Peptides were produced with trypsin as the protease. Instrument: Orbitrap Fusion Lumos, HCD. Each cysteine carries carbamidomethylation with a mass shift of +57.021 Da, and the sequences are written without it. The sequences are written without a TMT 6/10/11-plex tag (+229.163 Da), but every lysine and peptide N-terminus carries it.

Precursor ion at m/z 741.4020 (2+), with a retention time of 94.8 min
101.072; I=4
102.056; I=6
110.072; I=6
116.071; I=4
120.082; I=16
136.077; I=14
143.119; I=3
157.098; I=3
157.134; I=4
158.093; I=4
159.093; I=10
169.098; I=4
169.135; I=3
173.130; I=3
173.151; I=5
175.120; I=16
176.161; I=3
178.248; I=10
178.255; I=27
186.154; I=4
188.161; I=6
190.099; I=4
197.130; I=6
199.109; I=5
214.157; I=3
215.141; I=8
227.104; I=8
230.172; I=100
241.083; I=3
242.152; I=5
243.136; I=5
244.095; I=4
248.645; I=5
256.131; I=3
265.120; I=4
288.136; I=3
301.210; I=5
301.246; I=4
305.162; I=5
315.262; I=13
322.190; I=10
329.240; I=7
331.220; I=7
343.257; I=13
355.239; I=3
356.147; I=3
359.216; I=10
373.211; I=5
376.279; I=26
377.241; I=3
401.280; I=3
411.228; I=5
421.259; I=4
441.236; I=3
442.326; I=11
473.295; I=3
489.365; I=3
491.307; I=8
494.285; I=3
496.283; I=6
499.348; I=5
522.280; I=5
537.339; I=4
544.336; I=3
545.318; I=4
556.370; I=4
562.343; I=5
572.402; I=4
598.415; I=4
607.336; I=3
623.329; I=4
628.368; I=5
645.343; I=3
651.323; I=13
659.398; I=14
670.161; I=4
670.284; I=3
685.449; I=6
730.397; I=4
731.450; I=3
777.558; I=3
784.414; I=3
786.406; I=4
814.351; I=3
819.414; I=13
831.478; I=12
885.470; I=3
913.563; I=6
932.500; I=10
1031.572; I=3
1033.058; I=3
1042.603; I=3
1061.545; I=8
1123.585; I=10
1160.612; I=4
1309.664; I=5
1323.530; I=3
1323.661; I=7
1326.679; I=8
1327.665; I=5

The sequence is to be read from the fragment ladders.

Given a precursor m/z of 741.4020 and a charge of 2+, the neutral mass equals 1480.789 Da.

The y series goes from the C-terminus, and its starting value is water plus a proton (19.018):
y1 175.120: +156.102 = R
y2 322.190: +147.070 = F
y3 421.259: +99.069 = V
y ion 831.478: +410.219 = an open gap
y ion 1123.585: +292.107 = a mass that would fit E + Y
Difference between MH+ and the last y ion: 358.21 = E with the terminal +229.16

The b series goes from the N-terminus, and its starting value is a proton (1.007):
b1 359.216: +358.209 = E with the terminal +229.16
b2 522.280: +163.064 = Y
b3 651.323: +129.043 = E
b5 819.414: +168.091 = a mass that would fit A + P
b6 932.500: +113.086 = L/I
b7 1061.545: +129.045 = E
b8 1160.612: +99.067 = V
From the last b ion up to MH+ less water: 303.17 = a mass that would fit F + R

Reading, N- to C-terminus: EYE<gap 168.091>LEVFR (unresolved stretches are given as masses). Mass does not tell L from I, so L stands for either.

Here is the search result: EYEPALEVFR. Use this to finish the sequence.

168.091 = PA (calculated 168.090)
The peptide's calculated mass is 1480.776 Da.

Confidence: very strong
Fragment annotation: 102.056 -> imm E; 120.082 -> imm F; 136.077 -> imm Y; 158.093 -> y1-NH3; 175.120 -> y1; 230.172 -> tag ion; 305.162 -> y2-NH3; 322.190 -> y2; 331.220 -> a1; 359.216 -> b1; 411.228 -> internal-EPAL; 421.259 -> y3; 494.285 -> a2; 522.280 -> b2; 623.329 -> a3; 651.323 -> b3; 819.414 -> b5; 831.478 -> y7; 932.500 -> b6; 1061.545 -> b7; 1123.585 -> y9; 1160.612 -> b8